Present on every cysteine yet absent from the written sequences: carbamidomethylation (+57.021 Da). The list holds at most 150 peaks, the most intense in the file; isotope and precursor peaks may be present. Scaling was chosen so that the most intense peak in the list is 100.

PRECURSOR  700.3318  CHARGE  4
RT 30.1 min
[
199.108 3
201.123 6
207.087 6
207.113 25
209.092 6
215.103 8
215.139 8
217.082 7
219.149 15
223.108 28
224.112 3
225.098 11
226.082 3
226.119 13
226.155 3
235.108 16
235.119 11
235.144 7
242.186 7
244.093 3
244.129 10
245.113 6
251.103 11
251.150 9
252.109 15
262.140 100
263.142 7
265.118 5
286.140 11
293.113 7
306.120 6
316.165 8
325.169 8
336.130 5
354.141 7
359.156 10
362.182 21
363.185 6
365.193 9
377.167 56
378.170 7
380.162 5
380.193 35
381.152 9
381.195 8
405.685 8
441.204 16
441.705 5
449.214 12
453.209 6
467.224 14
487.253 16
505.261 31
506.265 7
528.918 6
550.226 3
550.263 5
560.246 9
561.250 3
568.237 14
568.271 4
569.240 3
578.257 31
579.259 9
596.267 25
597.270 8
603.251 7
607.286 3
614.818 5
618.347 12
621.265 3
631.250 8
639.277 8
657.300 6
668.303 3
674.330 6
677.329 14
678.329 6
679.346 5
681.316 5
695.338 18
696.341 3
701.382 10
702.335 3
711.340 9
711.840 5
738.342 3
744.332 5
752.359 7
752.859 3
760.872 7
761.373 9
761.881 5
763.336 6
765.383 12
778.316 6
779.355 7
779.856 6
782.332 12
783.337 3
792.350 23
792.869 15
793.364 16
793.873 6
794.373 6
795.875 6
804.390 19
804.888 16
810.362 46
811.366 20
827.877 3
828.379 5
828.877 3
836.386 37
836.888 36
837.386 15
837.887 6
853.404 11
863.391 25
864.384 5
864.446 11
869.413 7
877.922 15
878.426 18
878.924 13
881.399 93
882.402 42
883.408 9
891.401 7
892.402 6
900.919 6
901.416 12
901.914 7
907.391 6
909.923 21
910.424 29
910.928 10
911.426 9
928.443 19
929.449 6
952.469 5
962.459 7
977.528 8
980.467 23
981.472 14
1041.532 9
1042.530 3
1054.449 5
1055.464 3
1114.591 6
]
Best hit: ELHSEVDAVFSYENHLYM(ox)IKDDK
Conf.: very high, 99%
Mods: oxidation on M18 | Monoisotopic mass: 2797.2905 Da | Precursor mass error: +2.7 ppm | Share of listed intensity explained: 84% | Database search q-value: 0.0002
Peak labels:
- int. HS-H2O, 207.087
- int. FS-CO, 207.113
- int. VD, 215.103
- a2, 215.139
- int. SE, 217.082
- int. SY-CO, 223.108
- int. NH-CO, 224.112
- int. HS, 225.098
- int. EN-H2O, 226.082
- int. FS, 235.108
- int. IK, 242.186
- int. EN, 244.093
- y2-H2O, 244.129
- y2-NH3, 245.113
- int. SY, 251.103
- int. LH, 251.150
- int. NH, 252.109
- y2, 262.140
- y2 13C, 263.142
- int. YE-CO, 265.118
- int. VDA, 286.140
- int. YE, 293.113
- int. HSE-H2O, 336.130
- int. HSE, 354.141
- y3-H2O, 359.156
- b3-H2O, 362.182
- b3-H2O 13C, 363.185
- int. NHL, 365.193
- y3, 377.167
- y3 13C, 378.170
- b3, 380.193
- int. ENH, 381.152
- b3 13C, 381.195
- b7 2+, 405.685
- b8 2+, 441.204
- b8 2+ 13C, 441.705
- b4-H2O, 449.214
- int. HSEV, 453.209
- b4, 467.224
- y4-H2O, 487.253
- y4, 505.261
- y4 13C, 506.265
- y12 3+, 528.918
- int. HLYM(ox), 561.250
- a5, 568.271
- b5-H2O, 578.257
- b5-H2O 13C, 579.259
- b5, 596.267
- b5 13C, 597.270
- y5, 618.347
- b6-H2O, 677.329
- b6-H2O 13C, 678.329
- y11-CH4SO 2+, 679.346
- b6, 695.338
- b6 13C, 696.341
- y6-CH4SO, 701.382
- y11-H2O 2+, 702.335
- y11 2+, 711.340
- y11 2+ 13C, 711.840
- y12-CH4SO 2+, 760.872
- y12-CH4SO 2+ 13C, 761.373
- y12-CH4SO 2+ 13C2, 761.881
- y6, 765.383
- b7-H2O, 792.350
- y12 2+, 792.869
- y12 2+ 13C, 793.364
- y13-CH4SO 2+, 804.390
- y13-CH4SO 2+ 13C, 804.888
- b7, 810.362
- b7 13C, 811.366
- y13-NH3 2+, 827.877
- y13-NH3 2+ 13C, 828.379
- y13-NH3 2+ 13C2, 828.877
- y13 2+, 836.386
- y13 2+ 13C, 836.888
- y13 2+ 13C2, 837.386
- y13 2+ 13C3, 837.887
- a8, 853.404
- b8-H2O, 863.391
- y7-CH4SO, 864.446
- y14-CH4SO 2+, 877.922
- y14-CH4SO 2+ 13C, 878.426
- y14-CH4SO 2+ 13C2, 878.924
- b8, 881.399
- b8 13C, 882.402
- b8 13C2, 883.408
- y14-H2O 2+, 900.919
- y14-NH3 2+, 901.416
- y14-NH3 2+ 13C, 901.914
- y14 2+, 909.923
- y14 2+ 13C, 910.424
- y14 2+ 13C2, 910.928
- y14 2+ 13C3, 911.426
- y7, 928.443
- y7 13C, 929.449
- a9, 952.469
- b9-H2O, 962.459
- y8-CH4SO, 977.528
- b9, 980.467
- b9 13C, 981.472
- y8, 1041.532
- y8 13C, 1042.530
- y9-CH4SO, 1114.591

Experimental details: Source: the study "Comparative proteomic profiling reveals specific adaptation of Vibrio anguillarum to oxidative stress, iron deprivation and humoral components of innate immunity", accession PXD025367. The study examines how the fish pathogen Vibrio anguillarum adapts its proteome to conditions mimicking vibriosis: growth phase, oxidative stress, iron limitation and exposure to salmon serum (complement). Cell pellets and secretomes were profiled by label-free proteomics. Cultures in LB with 2% salt (LBs20) at 25°C harvested at several OD600 values or grown in M9va with salmon serum; pellet and secretome separated, bead homogenization, TCA precipitation, trypsin digestion, nanoLC-MS/MS on Ultimate 3000 with Q Exactive. Experimental condition: organism: Vibrio anguillarum. Digestion of the proteins employed trypsin. Acquired on Q Exactive with HCD.